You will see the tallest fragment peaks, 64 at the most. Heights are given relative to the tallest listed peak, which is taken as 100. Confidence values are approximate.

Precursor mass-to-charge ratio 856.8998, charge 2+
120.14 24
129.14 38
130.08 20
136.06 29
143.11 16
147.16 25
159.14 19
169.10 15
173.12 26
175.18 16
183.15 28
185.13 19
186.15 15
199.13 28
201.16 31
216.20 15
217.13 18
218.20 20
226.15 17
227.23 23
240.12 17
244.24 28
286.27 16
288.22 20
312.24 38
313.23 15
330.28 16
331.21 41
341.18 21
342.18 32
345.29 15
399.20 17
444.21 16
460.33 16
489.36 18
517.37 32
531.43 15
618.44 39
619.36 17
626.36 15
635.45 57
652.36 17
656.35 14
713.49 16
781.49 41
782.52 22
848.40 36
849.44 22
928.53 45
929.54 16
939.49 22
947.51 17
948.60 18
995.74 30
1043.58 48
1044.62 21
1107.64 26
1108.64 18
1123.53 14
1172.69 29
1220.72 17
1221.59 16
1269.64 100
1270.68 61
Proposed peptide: ISENPEDFYTGELAK [99%]
Chemical formula: C76H113N17O28
Theoretical neutral mass: 1711.7941 Da
Bond coverage: 13 of 14
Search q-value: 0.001
Observed mass: 1711.785 Da
Identified fragments:
mz,ion
1269.64,y11
1270.68,y11 M+1
635.45,y11^2
1043.58,y9
928.53,y8
331.21,y3
781.49,y7
618.44,y6
129.14,y1-H2O
312.24,b3-H2O
848.40,precursor-H2O^2
517.37,y5
201.16,b2
136.06,imm Y
1172.69,y10
183.15,b2-H2O
173.12,a2
147.16,y1
120.14,imm F
782.52,y7 M+1
1044.62,y9 M+1
218.20,y2
652.36,b6-H2O
619.36,y6 M+1
330.28,b3
929.54,y8 M+1
460.33,y4
444.21,b4

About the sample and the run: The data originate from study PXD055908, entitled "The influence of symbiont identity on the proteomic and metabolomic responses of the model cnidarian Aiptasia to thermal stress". Derived from Exaiptasia diaphana. Conditions of this sample: material: host tissue fraction (symbionts removed). enzyme=trypsin. Instrument: Orbitrap Fusion Lumos, HCD. Fragments were measured at unit resolution, so match them within 0.5 m/z.